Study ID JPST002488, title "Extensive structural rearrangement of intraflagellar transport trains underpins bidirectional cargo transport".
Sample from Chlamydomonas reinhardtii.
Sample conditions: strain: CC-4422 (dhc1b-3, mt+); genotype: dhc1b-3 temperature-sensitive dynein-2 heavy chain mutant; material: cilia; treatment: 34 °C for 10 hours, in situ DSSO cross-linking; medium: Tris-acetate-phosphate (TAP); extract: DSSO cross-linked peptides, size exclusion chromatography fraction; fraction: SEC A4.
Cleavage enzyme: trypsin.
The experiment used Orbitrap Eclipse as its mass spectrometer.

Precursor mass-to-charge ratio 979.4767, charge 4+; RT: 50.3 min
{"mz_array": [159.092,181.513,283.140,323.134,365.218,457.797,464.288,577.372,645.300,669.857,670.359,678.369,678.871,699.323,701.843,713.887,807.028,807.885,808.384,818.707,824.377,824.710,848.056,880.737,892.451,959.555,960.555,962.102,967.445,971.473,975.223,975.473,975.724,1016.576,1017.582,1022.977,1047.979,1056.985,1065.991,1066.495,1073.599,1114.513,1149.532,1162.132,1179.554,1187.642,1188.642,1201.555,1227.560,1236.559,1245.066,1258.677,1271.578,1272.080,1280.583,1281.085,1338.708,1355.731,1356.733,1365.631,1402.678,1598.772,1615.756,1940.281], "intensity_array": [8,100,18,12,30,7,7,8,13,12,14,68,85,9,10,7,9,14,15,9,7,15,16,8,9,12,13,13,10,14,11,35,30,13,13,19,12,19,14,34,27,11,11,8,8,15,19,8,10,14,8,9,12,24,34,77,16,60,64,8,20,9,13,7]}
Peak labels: y3 +FAK = 365.218 | y4 +V = 464.288 | y5 +L = 577.372 | y9 = 959.555 | y10 +G = 1016.576 | y11 +G = 1073.599 | y12 +N = 1187.642 | y13 +A = 1258.677 | y14 +P = 1355.731 | y14++ = 678.369 | y15++ +A = 713.887 | b10++ = 645.300 | b11 +L = 1402.678 | b11++ = 701.843 | b13++ +PD = 807.885 | b19++ = 1065.991 | b20++ +P = 1114.513 | b22++ +SS = 1201.555 | b23++ +S = 1245.066 | b24++ +A = 1280.583 | y14-NH3 = 1338.708 | y14-NH3++ = 669.857 | y21-NH3++ = 971.473 | y32-H2O++ = 1598.772 | b10-H2O = 1271.578 | b19-H2O++ = 1056.985 | b23-NH3++ = 1236.559 | b24-NH3++ = 1272.080 | precursor-NH3++++ = 975.223 | internal PAN = 283.140 | imm W = 159.092 | y14-NH3++ M+1 = 670.359 | y14++ M+1 = 678.871 | b13++ M+1 = 808.384 | y9 M+1 = 960.555 | precursor-NH3++++ M+1 = 975.473 | precursor-NH3++++ M+2 = 975.724 | y10 M+1 = 1017.582 | b19++ M+1 = 1066.495 | y12 M+1 = 1188.642 | b24++ M+1 = 1281.085 | y14 M+1 = 1356.733
Proposed sequence: TGLWWGHQHWLPDPSSASSPSSSAPANGGGPDLLVFAK, highly likely
Modifications: none
Chemical formula: C178H256N48O53
Theoretical neutral mass: 3913.8812 Da
Cleavages seen: 16 of 37
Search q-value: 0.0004
Protein's organism: Chlamydomonas reinhardtii
Residues the ladder does not order: T1-W10, P12-D13, P14-S19, G30-L33, F36-K38